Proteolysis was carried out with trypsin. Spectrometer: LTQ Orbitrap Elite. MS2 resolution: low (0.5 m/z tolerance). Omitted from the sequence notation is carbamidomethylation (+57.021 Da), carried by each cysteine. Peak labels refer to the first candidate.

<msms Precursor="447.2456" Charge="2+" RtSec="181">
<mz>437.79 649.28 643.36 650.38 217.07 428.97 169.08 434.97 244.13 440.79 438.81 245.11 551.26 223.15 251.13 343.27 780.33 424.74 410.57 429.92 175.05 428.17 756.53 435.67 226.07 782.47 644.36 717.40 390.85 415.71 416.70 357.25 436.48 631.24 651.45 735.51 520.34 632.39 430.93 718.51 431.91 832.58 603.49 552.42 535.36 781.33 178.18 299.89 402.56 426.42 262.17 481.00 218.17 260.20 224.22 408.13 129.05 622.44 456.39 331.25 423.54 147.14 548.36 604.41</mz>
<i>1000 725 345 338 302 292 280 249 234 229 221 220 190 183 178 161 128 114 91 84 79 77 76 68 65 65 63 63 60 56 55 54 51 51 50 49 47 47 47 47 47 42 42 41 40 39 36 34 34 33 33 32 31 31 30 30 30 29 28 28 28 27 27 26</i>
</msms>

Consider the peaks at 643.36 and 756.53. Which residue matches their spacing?
The observed gap, 113.17, agrees with the residue mass of leucine or isoleucine (L/I), 113.08.

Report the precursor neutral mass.
892.477 Da, i.e. (m/z − 1.00728) × 2.

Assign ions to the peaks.
mz,ion
147.14,y1
244.13,y2
343.27,y3
643.36,y6
756.53,y7
251.13,b2
551.26,b5
223.15,a2
437.79,p-H2O++
552.42,b5 isotope
644.36,y6 isotope

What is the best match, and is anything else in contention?
HIGQDVPK (99%)

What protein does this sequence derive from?
Uncharacterized protein (Tb08.29O9.64, Q580I0), residues 12 to 19.

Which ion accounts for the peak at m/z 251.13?
You are looking at b2 at m/z 251.13, which corresponds to the first 2 residues (HI), charge 1+.

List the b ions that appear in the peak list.
b2 and b5.

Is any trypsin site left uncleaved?
None were missed.